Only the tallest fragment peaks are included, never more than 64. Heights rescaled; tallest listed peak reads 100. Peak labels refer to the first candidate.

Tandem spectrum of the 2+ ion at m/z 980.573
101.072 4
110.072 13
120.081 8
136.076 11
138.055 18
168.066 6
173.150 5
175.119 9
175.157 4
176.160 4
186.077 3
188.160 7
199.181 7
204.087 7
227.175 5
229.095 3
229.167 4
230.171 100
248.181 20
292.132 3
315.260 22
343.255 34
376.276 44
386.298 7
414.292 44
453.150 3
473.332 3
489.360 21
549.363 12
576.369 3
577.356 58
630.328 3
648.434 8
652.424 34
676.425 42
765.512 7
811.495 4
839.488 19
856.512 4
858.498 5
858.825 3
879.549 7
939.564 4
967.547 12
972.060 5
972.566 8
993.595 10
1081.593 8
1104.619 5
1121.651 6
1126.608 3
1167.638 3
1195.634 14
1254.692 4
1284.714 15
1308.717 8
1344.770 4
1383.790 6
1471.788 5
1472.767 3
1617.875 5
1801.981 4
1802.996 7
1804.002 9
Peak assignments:
m/z 376.276: y1
m/z 489.360: y2
m/z 652.424: y3
m/z 765.512: y4
m/z 879.549: y5
m/z 993.595: y6
m/z 1121.651: y7
m/z 1284.714: y8
m/z 1383.790: y9
m/z 1617.875: y11
m/z 343.255: b1
m/z 414.292: b2
m/z 577.356: b3
m/z 676.425: b4
m/z 839.488: b5
m/z 967.547: b6
m/z 1081.593: b7
m/z 1195.634: b8
m/z 1308.717: b9
m/z 1471.788: b10
m/z 1104.619: y7-NH3
m/z 315.260: a1
m/z 386.298: a2
m/z 549.363: a3
m/z 648.434: a4
m/z 811.495: a5
m/z 1167.638: a8
m/z 972.060: p-NH3²⁺
m/z 229.095: int(NN)
m/z 292.132: int(YQ)
m/z 101.072: immonium Q
m/z 136.076: immonium Y
m/z 230.171: cleaved tag
m/z 972.566: p-NH3²⁺ iso1
Best match: (tmt)-LAYVYQNNIYLK(tmt)
Estimated confidence: firm
Could also be: none found
Theoretical neutral mass: 1959.1235 Da
Backbone bonds with an ion: 11 of 11
From protein: Prolyl endopeptidase FAP (FAP, Q12884)
Residues: 162-173
Taxon: Homo sapiens
Observed mass: 1959.131 Da
Order taken from the database: none

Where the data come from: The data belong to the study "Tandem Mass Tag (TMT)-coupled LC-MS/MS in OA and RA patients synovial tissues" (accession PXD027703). Organism: Homo sapiens. Sample details: run type: fraction series; material: synovial tissue; mixed groups: rheumatoid arthritis pools and osteoarthritis pools; extract: high pH reversed-phase peptide fraction. The digestion used trypsin. Fragment spectra were generated by HCD and measured on Q Exactive.